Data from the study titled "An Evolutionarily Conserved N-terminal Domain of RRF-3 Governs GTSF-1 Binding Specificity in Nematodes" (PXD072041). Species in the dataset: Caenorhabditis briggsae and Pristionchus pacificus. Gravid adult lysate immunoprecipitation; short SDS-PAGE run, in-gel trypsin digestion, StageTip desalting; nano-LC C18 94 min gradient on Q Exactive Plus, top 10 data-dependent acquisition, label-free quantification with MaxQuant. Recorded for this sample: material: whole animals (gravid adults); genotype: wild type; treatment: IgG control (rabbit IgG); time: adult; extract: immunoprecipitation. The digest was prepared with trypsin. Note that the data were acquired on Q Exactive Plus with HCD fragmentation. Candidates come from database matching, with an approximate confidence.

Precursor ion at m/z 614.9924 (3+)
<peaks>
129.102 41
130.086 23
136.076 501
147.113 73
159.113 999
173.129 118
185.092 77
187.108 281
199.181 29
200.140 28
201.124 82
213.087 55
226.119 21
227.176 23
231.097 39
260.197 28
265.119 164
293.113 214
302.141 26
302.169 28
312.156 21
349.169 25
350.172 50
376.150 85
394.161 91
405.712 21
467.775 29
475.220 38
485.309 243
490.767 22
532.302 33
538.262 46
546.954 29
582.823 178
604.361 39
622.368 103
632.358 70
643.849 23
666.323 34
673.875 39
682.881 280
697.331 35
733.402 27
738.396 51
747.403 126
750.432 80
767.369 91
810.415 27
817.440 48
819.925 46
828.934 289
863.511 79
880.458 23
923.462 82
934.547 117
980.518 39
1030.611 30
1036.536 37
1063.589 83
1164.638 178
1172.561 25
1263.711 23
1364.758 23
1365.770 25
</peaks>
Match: SVYETVTEALQHPQIK (high, 99%)
Molecular formula: C82H131N21O27
Theoretical neutral mass: 1841.9523 Da
Error: +1.6 ppm
Explained intensity: 85%
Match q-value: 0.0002
From protein: ATP-citrate synthase (WBGene00276589, A0A2A6B4Z6)
Observed mass: 1841.955 Da
Peak identities:
<peaks>
129.102 41 y1-H2O
130.086 23 y1-NH3
136.076 501 imm. Y
147.113 73 y1
159.113 999 a2
173.129 118 int(TV-CO)
185.092 77 ?
187.108 281 b2
199.181 29 ?
200.140 28 ?
201.124 82 int(TV)
213.087 55 int(ET-H2O)
226.119 21 int(PQ)
227.176 23 ?
231.097 39 int(ET)
260.197 28 y2
265.119 164 int(YE-CO)
293.113 214 int(YE)
302.141 26 ?
302.169 28 int(TVT)
312.156 21 ?
349.169 25 ?
350.172 50 b3
376.150 85 int(YET-H2O)
394.161 91 int(YET)
405.712 21 ?
467.775 29 y8++
475.220 38 ?
485.309 243 y4
490.767 22 ?
532.302 33 y9++
538.262 46 ?
546.954 29 ?
582.823 178 y10++
604.361 39 ?
622.368 103 y5
632.358 70 y11++
643.849 23 ?
666.323 34 ?
673.875 39 y12-H2O++
682.881 280 y12++
697.331 35 ?
733.402 27 y6-NH3
738.396 51 y13-H2O++
747.403 126 y13++
750.432 80 y6
767.369 91 ?
810.415 27 ?
817.440 48 ?
819.925 46 y14-H2O++
828.934 289 y14++
863.511 79 y7
880.458 23 ?
923.462 82 ?
934.547 117 y8
980.518 39 ?
1030.611 30 ?
1036.536 37 ?
1063.589 83 y9
1164.638 178 y10
1172.561 25 ?
1263.711 23 y11
1364.758 23 y12
1365.770 25 y12 isotope
</peaks>